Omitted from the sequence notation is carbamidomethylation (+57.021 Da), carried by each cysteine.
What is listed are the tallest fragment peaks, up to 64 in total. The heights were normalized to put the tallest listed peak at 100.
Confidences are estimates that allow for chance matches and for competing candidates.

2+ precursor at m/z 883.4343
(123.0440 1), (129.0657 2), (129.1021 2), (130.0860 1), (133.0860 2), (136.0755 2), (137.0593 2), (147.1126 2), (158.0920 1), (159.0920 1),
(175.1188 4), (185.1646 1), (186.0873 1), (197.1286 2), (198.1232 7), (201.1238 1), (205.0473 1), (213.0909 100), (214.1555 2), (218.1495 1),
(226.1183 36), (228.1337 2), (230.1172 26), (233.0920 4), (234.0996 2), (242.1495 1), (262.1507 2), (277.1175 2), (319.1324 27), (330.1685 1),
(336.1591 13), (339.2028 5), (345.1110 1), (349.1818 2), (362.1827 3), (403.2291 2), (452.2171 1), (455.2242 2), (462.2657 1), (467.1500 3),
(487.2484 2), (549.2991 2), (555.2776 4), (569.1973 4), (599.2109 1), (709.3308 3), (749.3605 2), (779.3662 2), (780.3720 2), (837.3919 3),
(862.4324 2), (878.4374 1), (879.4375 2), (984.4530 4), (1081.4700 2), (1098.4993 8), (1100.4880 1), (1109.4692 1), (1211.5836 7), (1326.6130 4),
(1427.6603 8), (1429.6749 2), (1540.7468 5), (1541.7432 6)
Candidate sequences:
1. PQITDINFQCSLSSR 0.99
Molecular formula: C74H120N22O26S; Share of listed intensity explained: 33%; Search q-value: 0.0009; Protein: Elongation factor 3A (YEF3, P16521); Position in protein: 682-696; Residues whose order the peaks leave open: P1-Q2
Assigned peaks:
(123.0440 1) ?, (129.0657 2) ?, (129.1021 2) ?, (130.0860 1) ?, (133.0860 2) ?, (136.0755 2) ?, (137.0593 2) ?, (147.1126 2) ?, (158.0920 1) y1-NH3+, (159.0920 1) ?,
(175.1188 4) y1+, (185.1646 1) ?, (186.0873 1) ?, (197.1286 2) ?, (198.1232 7) a2+, (201.1238 1) ?, (205.0473 1) ?, (213.0909 100) ?, (214.1555 2) ?, (218.1495 1) ?,
(226.1183 36) b2+, (228.1337 2) ?, (230.1172 26) ?, (233.0920 4) ?, (234.0996 2) ?, (242.1495 1) ?, (262.1507 2) y2+, (277.1175 2) ?, (319.1324 27) ?, (330.1685 1) int(ITD),
(336.1591 13) ?, (339.2028 5) b3+, (345.1110 1) ?, (349.1818 2) y3+, (362.1827 3) ?, (403.2291 2) ?, (452.2171 1) ?, (455.2242 2) ?, (462.2657 1) y4+, (467.1500 3) ?,
(487.2484 2) ?, (549.2991 2) y5+, (555.2776 4) b5+, (569.1973 4) ?, (599.2109 1) ?, (709.3308 3) y6+, (749.3605 2) ?, (779.3662 2) ?, (780.3720 2) ?, (837.3919 3) y7+,
(862.4324 2) ?, (878.4374 1) ?, (879.4375 2) ?, (984.4530 4) y8+, (1081.4700 2) y9-NH3+, (1098.4993 8) y9+, (1100.4880 1) ?, (1109.4692 1) ?, (1211.5836 7) y10+, (1326.6130 4) y11+,
(1427.6603 8) y12+, (1429.6749 2) ?, (1540.7468 5) y13+, (1541.7432 6) y13+ isotope

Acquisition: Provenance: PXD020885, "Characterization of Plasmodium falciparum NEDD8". Sample origin: Saccharomyces cerevisiae. Recorded for this sample: strain: BY4741; material: anti-HA immunoprecipitate of cell lysate; genotype: rub1 deletion expressing HA-tagged P. falciparum NEDD8; treatment: anti-HA immunoprecipitation; medium: YPD; extract: in-gel tryptic digest. Proteolytic enzyme: trypsin. Instrument = Q Exactive HF; fragmentation = HCD.